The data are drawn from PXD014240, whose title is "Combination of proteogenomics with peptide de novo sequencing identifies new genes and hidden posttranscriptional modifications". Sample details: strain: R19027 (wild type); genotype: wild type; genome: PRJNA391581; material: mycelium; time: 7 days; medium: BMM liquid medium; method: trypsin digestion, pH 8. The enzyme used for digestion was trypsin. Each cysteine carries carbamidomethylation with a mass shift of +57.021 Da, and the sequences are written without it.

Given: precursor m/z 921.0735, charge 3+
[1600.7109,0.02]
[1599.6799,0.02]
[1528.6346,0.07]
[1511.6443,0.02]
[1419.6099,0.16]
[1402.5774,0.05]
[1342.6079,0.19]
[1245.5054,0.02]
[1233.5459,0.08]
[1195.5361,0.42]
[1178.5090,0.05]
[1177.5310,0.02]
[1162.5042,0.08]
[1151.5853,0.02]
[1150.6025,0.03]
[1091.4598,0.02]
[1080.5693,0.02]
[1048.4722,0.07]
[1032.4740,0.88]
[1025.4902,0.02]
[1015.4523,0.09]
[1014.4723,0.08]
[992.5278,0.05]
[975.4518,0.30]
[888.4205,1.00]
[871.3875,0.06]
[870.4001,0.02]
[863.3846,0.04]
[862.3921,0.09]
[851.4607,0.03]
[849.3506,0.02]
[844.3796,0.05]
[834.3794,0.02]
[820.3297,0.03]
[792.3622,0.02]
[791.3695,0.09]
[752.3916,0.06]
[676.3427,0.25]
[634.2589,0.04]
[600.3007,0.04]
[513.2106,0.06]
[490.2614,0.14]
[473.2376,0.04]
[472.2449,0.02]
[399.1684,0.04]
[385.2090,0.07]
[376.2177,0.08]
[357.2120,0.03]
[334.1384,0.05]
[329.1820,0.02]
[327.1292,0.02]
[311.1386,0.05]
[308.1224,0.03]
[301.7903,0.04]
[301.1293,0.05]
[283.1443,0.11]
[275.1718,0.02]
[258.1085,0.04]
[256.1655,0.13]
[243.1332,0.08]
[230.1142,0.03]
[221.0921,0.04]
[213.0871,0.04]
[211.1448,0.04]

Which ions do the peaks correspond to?
ion	m/z
y7	888.4205
y9	1032.4740
y10	1195.5361
y8	975.4518
y5	676.3427
y11	1342.6079
b14	1419.6099
y4	490.2614
b3	256.1655
internal-FY-CO	283.1443
y9-NH3	1015.4523
y6	791.3695
b9	862.3921
y3	376.2177
y9-H2O	1014.4723
internal-LE	243.1332
b11	1162.5042
b12	1233.5459
b4	385.2090
b10	1048.4722
y7-NH3	871.3875
internal-PDWN	513.2106
internal-FY	311.1386
b14-NH3	1402.5774
internal-AN(deam)F	334.1384
internal-WN	301.1293
b9-H2O	844.3796
y10-NH3	1178.5090
internal-YG	221.0921
internal-PD	213.0871
y4-NH3	473.2376
internal-PDW	399.1684
internal-AGE	258.1085
b7	600.3007
a4	357.2120
internal-YGS	308.1224
internal-TQ	230.1142
y7-H2O	870.4001
b5	472.2449
y2	275.1718
y13-NH3	1511.6443
y10-H2O	1177.5310

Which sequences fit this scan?
AALESGAN(deam)FWNAGEFYGSPDWNTQK
Assignment confidence: probable
Alternative assignments: n/a

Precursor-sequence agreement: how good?
Taking 921.0770 as the calculated m/z, the error equals -3.8 ppm.

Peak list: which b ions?
b3, b4, b5, b7, b9, b10, b11, b12 and b14.